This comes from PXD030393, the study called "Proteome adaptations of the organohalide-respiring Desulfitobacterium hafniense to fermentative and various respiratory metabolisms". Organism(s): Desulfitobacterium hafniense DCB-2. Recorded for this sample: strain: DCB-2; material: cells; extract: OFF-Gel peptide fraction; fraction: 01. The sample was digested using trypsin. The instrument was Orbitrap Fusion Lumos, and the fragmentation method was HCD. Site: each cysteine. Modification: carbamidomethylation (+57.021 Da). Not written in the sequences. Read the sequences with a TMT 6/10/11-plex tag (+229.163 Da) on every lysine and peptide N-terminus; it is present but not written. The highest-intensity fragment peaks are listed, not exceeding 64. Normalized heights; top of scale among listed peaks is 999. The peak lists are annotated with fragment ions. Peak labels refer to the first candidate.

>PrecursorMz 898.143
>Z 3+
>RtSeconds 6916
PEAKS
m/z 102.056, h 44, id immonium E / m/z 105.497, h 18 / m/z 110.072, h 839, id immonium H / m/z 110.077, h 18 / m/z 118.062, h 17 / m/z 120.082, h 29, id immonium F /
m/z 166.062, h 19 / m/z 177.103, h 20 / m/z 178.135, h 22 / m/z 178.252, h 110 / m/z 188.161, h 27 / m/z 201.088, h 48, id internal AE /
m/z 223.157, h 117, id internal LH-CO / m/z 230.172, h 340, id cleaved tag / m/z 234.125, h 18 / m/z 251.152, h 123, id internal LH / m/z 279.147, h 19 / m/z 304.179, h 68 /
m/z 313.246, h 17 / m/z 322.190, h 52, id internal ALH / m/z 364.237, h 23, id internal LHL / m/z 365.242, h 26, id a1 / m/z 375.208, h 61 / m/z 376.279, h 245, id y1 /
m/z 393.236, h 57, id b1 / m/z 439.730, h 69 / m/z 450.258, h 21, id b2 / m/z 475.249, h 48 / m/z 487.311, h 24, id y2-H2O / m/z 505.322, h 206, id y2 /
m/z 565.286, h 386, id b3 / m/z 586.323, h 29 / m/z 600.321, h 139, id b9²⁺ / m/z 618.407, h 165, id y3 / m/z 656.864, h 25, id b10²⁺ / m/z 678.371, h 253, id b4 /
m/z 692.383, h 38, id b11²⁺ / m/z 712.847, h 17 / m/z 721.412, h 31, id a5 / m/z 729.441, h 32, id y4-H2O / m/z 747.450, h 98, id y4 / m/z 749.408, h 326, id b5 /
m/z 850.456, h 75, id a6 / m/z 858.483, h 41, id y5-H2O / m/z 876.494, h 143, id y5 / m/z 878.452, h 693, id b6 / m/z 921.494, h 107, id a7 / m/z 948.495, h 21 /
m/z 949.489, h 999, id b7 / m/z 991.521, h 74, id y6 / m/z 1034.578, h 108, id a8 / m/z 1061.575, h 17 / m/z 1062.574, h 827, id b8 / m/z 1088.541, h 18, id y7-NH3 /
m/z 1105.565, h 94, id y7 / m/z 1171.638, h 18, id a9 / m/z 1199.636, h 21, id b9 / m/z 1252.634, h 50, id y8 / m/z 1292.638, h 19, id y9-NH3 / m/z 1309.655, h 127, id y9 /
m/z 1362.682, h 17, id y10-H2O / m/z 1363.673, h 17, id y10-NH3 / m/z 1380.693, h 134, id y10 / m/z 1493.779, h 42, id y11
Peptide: YGDLAEALHLAGFNDEEIEK (0.99)
PTMs: only the fixed ones
Formula: C115[13C]8H188N26[15N]2O39
Calculated mass: 2691.3798 Da
Backbone bonds with an ion: 19 of 19
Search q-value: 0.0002
Source protein: Membrane dipeptidase (Dhaf_3100, B8G062)
Position in protein: 281-300
Protein's organism: Desulfitobacterium hafniense
Precursor neutral mass: 2691.407 Da